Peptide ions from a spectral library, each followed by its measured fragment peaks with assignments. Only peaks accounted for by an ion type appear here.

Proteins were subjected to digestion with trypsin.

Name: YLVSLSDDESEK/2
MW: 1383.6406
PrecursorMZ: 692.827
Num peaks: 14
129.101 100 y1-H2O
136.075 84 imm. Y
187.108 7 VS internal
249.159 81 a2
277.155 56 b2
363.187 10 y3
607.258 10 y5
722.283 10 y6
809.316 43 y7
922.401 25 y8
991.428 7 y9-H2O
1009.432 86 y9
1090.492 7 y10-H2O
1108.500 76 y10
Confidence in the match: 99%

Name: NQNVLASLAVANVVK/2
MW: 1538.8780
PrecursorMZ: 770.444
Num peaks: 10
147.113 31 y1
243.109 88 b2
357.153 73 b3
456.218 44 b4
530.331 33 y5
900.550 58 y9
971.591 82 y10
1067.655 50 y11-NH3
1084.673 100 y11
1297.782 29 y13
Confidence in the match: 99%

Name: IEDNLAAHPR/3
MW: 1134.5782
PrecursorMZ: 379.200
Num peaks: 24
102.055 12 imm. E
110.071 39 imm. H
143.083 6 AA internal
175.119 13 y1
215.139 21 a2
230.077 25 DN internal
243.135 6 b2
245.077 8 ED internal
255.145 6 y2-NH3
272.170 46 y2
280.140 4 AAH internal
332.698 5 y6++
341.110 20 EDN-H2O internal
359.120 14 EDN internal
409.224 30 y3
447.235 6 y8++
454.192 6 b4-H2O
472.204 7 b4
480.266 62 y4
511.753 6 y9++
551.305 100 y5
664.387 25 y6
778.432 11 y7
1004.496 6 y9-H2O
Confidence in the match: 99%

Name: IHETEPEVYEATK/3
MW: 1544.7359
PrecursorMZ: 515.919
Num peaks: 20
102.055 29 imm. E
110.071 75 imm. H
136.076 70 imm. Y
223.156 26 a2
227.101 33 EP internal
248.160 20 y2
319.199 31 y3
380.194 25 b3
448.242 21 y4
463.224 18 b4-H2O
481.242 18 b4
592.274 29 b5-H2O
610.288 100 b5
611.308 51 y5
710.372 56 y6
821.402 20 y7-H2O
836.379 30 b7
839.413 24 y7
918.452 20 y8-H2O
936.477 19 y8
Confidence in the match: 99%

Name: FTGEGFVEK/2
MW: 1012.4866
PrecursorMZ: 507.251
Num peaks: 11
120.081 100 imm. F
147.111 19 y1
221.129 30 a2
249.121 8 b2
258.145 7 y2-H2O
276.156 8 y2
375.226 11 y3
579.315 14 y5
708.354 6 y6
765.378 44 y7
866.427 28 y8
Confidence in the match: 99%